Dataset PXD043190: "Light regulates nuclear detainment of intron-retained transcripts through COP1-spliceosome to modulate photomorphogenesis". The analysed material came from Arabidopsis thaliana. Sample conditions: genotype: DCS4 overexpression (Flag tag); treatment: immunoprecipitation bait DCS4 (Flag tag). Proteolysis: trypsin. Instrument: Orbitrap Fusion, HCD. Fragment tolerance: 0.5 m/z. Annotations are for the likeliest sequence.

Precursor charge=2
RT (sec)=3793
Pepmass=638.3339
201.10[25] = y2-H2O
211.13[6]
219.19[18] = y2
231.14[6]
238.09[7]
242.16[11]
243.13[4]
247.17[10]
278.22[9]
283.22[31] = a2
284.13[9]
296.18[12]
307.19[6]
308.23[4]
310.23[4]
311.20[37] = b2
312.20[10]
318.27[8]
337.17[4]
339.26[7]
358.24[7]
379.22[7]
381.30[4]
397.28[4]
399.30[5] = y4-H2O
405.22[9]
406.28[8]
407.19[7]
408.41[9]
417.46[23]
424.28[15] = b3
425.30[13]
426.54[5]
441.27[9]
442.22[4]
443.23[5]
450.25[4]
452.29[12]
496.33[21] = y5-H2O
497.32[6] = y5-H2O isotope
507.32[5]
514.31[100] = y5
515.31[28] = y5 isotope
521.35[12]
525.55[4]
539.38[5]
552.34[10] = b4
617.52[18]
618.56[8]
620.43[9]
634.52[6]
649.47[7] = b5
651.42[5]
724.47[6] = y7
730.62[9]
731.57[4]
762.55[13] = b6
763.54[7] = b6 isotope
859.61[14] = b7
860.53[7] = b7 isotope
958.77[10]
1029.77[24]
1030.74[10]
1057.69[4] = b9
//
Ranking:
1. FYLQPLPPTEA (99%)
Chemical formula: C62H90N12O17; Monoisotopic mass: 1274.6547 Da; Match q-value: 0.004; Termini: one end was not made by the enzyme